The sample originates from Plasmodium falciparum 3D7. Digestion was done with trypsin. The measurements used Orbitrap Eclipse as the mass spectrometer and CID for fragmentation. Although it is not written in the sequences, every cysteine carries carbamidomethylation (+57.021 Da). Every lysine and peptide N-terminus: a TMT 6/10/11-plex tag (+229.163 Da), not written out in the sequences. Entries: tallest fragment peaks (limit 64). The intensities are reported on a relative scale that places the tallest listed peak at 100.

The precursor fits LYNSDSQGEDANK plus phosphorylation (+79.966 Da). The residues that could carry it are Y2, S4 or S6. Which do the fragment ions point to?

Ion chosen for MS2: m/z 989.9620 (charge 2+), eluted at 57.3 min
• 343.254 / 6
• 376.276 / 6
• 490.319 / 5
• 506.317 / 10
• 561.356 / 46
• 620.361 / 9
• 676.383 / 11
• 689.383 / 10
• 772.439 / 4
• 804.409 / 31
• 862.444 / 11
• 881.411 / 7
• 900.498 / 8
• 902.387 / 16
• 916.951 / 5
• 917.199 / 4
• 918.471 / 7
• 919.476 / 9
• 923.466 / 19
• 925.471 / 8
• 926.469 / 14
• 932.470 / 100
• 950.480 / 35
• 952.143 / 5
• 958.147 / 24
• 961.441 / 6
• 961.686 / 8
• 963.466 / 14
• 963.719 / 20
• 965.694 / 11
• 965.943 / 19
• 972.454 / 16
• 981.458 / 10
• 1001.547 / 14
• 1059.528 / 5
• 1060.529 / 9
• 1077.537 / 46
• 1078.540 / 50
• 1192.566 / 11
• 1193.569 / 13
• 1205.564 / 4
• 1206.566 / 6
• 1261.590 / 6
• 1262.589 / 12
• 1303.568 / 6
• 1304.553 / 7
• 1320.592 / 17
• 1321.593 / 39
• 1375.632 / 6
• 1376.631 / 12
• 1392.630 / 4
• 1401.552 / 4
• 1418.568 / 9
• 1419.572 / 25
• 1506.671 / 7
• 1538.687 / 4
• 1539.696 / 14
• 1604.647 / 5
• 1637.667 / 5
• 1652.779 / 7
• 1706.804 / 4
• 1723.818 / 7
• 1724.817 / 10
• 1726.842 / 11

A fit to b2 at 506.317 and b3 at 620.361 is obtained with S4 and not with Y2. A fit to b5 at 902.387, y8 at 1077.537 and y9 at 1192.566 is obtained with S4 and not with S6. The modification is placed on S4, which gives LYNS[+79.9663]DSQGEDANK.

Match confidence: 0.99
Fragment ions:
343.25	b1
376.28	y1
490.32	y2
506.32	b2
561.36	y3
620.36	b3
676.38	y4
689.38	b4-H3PO4
804.41	b5-H3PO4
862.44	y6
902.39	b5
1059.53	y8-H2O
1077.54	y8
1078.54	y8 isotope
1192.57	y9
1193.57	y9 isotope
1205.56	b9-H3PO4
1206.57	b9-H3PO4 isotope
1261.59	y10-H3PO4
1320.59	b10-H3PO4
1375.63	y11-H3PO4
1401.55	b10-NH3
1418.57	b10
1538.69	y12-H3PO4